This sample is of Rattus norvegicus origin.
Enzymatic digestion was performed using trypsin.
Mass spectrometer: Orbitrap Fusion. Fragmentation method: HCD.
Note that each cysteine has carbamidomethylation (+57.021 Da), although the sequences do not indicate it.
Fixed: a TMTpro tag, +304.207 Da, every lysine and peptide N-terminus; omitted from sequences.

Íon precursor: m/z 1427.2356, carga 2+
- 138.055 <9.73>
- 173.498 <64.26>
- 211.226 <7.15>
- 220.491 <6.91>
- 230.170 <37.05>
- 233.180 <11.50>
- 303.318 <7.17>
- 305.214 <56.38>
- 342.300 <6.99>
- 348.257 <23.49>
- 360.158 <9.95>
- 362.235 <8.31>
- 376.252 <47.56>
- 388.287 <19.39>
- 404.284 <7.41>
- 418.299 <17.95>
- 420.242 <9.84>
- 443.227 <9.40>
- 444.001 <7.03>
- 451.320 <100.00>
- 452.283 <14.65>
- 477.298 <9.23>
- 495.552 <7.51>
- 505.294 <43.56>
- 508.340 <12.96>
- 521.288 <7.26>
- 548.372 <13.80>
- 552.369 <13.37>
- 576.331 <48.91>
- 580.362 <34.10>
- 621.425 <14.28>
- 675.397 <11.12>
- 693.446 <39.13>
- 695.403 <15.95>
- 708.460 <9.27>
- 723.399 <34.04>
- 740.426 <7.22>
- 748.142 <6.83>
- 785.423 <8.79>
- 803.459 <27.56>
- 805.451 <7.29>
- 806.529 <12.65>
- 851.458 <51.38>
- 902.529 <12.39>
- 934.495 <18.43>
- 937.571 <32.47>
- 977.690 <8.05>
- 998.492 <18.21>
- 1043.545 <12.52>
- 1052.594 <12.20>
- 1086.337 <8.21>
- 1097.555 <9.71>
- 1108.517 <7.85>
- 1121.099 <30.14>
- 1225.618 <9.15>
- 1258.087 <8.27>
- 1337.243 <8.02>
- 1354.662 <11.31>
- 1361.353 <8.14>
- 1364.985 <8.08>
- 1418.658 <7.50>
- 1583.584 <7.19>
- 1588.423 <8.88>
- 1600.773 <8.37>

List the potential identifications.
AEAFQM(+15.99)YQEAAQLDMLLEK, 0.99

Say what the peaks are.
305.214 cleaved tag, 348.257 a1, 360.158 internal LDM, 376.252 b1, 451.320 y1, 477.298 a2, 505.294 b2, 576.331 b3, 580.362 y2, 693.446 y3, 695.403 a4, 723.399 b4, 806.529 y4, 851.458 b5, 934.495 b6-CH4SO, 937.571 y5, 998.492 b6, 1052.594 y6, 1097.555 b7-CH4SO, 1225.618 b8-CH4SO, 1354.662 b9-CH4SO, 1418.658 b9

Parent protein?
Flotillin-1 (Flot1, Q9Z1E1), residues 342 to 360 (not unique: other genes encoding it, 1).